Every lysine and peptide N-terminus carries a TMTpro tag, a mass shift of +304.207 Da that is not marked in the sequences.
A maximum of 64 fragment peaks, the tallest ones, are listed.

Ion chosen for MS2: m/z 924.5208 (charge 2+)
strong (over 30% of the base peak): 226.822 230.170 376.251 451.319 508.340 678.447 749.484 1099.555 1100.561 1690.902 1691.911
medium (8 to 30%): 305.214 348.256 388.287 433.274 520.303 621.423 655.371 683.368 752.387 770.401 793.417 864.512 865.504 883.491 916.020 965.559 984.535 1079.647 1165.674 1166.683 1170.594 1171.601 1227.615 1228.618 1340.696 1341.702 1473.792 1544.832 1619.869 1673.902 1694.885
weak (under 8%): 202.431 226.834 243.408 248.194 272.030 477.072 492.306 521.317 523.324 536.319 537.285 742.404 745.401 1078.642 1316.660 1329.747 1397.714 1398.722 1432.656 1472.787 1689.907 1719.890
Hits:
1. AGSYSLTDAGLGK, probability 99%
Formula: C69[13C]14H136N16[15N]4O26
Cleavages seen: 12 of 12
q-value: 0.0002
Protein match: Uncharacterized protein (Bd0401, Q6MQQ9)
Position in protein: 570-582
Taxon: Bdellovibrio bacteriovorus
Residues whose order the peaks leave open: none
Peaks accounted for: 305.214 (tag ion) | 348.256 (a1) | 376.251 (b1) | 433.274 (b2) | 451.319 (y1) | 492.306 (a3) | 508.340 (y2) | 520.303 (b3) | 621.423 (y3) | 655.371 (a4) | 678.447 (y4) | 683.368 (b4) | 742.404 (a5) | 749.484 (y5) | 752.387 (b5-18) | 770.401 (b5) | 864.512 (y6) | 883.491 (b6) | 965.559 (y7) | 984.535 (b7) | 1078.642 (y8) | 1079.647 (y8 isotope) | 1099.555 (b8) | 1100.561 (b8 isotope) | 1165.674 (y9) | 1170.594 (b9) | 1171.601 (b9 isotope) | 1227.615 (b10) | 1228.618 (b10 isotope) | 1340.696 (b11) | 1397.714 (b12) | 1398.722 (b12 isotope) | 1472.787 (y12)

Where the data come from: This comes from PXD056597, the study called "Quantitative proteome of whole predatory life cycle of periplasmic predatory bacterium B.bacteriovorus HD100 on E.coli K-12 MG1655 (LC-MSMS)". Organism: Bdellovibrio bacteriovorus HD100. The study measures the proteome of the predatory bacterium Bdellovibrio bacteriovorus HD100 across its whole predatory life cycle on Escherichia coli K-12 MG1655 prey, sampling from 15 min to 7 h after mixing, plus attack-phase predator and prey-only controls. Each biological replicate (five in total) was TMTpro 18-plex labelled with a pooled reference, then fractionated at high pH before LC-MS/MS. Sample details: strain: HD100 and K-12 MG1655; material: cell pellet; genotype: wild type; medium: Ca/HEPES buffer. The proteins had been digested by trypsin. The instrument was Orbitrap Fusion Lumos.